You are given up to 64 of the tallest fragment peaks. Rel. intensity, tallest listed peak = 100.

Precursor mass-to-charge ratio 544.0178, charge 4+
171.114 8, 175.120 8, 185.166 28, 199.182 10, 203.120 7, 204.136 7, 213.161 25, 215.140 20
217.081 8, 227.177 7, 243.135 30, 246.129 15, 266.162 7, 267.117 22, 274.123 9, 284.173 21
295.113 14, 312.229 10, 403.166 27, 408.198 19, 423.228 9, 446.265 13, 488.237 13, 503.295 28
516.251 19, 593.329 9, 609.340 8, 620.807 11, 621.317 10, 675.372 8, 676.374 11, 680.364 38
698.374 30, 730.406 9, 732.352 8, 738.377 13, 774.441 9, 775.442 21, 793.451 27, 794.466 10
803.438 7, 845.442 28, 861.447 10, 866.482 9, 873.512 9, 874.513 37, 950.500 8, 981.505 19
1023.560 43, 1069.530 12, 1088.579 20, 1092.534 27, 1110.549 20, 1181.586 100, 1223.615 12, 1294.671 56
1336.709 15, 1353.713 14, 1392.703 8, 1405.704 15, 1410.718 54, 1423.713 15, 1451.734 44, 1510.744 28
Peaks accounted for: 609.340 = y4, 738.377 = y5 +E, 866.482 = y6 +K, 981.505 = y7 +D, 1110.549 = y8 +E, 1181.586 = y9 +A, 1294.671 = y10 +L, 1423.713 = y11 +E, 1510.744 = y12 +S, 274.123 = b2 +C(cam)L, 403.166 = b3 +E, 516.251 = b4 +L, 1092.534 = y8-H2O, 1405.704 = y11-H2O, 246.129 = a2
Interpretation: C(cam)LELFSELAEDKENYK(cam)K, 0.45; alternatively C(cam)LELFSELAEDKENYKK(cam), 0.25; alternatively none of these, 0.30
The doubt is over which residue is modified.

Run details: The sample is from Homo sapiens. enzyme=trypsin. Recorded on Orbitrap Exploris 480. Where isotope peaks gave a fragment's charge, it was converted to its singly charged m/z.